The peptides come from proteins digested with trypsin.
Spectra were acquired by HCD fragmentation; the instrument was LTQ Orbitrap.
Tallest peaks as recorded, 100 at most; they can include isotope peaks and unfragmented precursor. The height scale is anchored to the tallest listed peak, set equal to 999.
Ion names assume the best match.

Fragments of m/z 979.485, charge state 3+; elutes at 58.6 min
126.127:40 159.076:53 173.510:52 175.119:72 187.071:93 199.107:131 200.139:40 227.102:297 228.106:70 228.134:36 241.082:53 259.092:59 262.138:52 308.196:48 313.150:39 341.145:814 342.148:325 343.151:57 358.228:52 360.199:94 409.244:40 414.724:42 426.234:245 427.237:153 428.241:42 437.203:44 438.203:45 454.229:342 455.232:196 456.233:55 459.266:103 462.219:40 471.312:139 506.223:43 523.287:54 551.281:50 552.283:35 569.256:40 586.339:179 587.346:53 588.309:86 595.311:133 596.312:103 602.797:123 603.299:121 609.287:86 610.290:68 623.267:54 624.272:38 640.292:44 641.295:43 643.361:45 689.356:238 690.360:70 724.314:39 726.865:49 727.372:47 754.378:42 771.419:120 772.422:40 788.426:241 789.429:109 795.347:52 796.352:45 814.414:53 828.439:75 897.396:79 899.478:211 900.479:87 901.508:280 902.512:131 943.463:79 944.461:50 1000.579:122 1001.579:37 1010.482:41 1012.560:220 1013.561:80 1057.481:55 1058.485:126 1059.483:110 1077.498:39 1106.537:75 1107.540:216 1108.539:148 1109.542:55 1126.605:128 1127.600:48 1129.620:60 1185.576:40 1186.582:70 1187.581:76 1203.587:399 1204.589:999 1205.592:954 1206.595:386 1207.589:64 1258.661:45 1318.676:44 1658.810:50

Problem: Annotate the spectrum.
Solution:
- 175.119: y1 +R
- 360.199: y3 +GQ
- 459.266: y4 +V
- 588.309: y5 +E
- 689.356: y6 +T
- 788.426: y7 +V
- 901.508: y8 +I
- 1000.579: y9 +V
- 1129.620: y10 +E
- 1258.661: y11 +E
- 358.228: b2 +[TMT6plex]-GA
- 471.312: b3 +L
- 897.396: y15-H2O++
- 126.127: reporter ion
- 690.360: y6 iso1
- 789.429: y7 iso1
- 902.512: y8 iso1
- 1001.579: y9 iso1

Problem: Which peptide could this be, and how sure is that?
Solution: [TMT6plex]-GALNGQGALNS[Phospho]QEEEEVIVTEVGQR, high, 90%

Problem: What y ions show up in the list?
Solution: y1, y3, y4, y5, y6, y7, y8, y9, y10 and y11.

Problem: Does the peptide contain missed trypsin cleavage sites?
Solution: No missed sites.